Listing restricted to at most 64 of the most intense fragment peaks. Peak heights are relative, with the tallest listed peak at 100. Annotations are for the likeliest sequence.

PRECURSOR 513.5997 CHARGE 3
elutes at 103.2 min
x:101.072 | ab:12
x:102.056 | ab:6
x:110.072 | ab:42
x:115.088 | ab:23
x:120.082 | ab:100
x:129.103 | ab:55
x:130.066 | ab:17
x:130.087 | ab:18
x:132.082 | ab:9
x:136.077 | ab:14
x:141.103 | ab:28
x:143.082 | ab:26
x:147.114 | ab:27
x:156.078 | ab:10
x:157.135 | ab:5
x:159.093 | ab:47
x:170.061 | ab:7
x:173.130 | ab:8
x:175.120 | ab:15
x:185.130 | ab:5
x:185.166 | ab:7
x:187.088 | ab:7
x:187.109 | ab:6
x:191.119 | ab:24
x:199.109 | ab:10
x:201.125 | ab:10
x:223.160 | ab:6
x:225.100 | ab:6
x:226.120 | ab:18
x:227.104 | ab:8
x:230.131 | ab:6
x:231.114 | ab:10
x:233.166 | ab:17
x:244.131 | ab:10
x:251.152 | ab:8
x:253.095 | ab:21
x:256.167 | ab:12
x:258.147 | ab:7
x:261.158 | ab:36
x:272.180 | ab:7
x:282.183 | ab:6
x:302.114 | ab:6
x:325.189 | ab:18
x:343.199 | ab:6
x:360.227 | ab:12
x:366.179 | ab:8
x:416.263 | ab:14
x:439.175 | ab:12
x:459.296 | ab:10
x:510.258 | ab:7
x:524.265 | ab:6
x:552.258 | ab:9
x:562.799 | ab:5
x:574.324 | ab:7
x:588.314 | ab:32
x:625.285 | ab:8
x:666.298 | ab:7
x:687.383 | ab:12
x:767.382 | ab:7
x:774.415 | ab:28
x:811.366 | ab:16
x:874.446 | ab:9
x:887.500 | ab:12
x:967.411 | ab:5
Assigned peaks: 110.07: immonium H; 129.10: y1-H2O; 130.09: y1-NH3; 147.11: y1; 159.09: immonium W; 244.13: y2-NH3; 261.16: y2; 272.18: a2; 343.20: y3-NH3; 360.23: y3; 366.18: int. DHI; 439.18: int. WDH; 459.30: y4; 524.27: a4; 552.26: b4; 562.80: y9++; 574.32: y5; 874.45: y7
Ranked matches: {"LWDHINWDVVNK": "98%"}
Mods: none; Intensity explained: 34%; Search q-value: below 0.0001; Source protein: Mitochondrial 37S ribosomal protein RSM26 (CAALFM_C504530WA, Q5AK82); Residues: 246-257; Measured neutral mass: 1537.777 Da

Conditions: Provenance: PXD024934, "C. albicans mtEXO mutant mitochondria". Sample species: Candida albicans. The study examines how loss of the main mitochondrial RNA-degrading complex (mtEXO) changes the mitochondrial proteome of Candida albicans. Proteins from mitochondria isolated from mutant and control strains were compared by LC-MS/MS. Sample details: material: isolated mitochondria; extract: FASP trypsin digest. The protein sample was treated with trypsin for digestion. Tandem mass spectra were obtained on LTQ Orbitrap Elite by means of HCD fragmentation.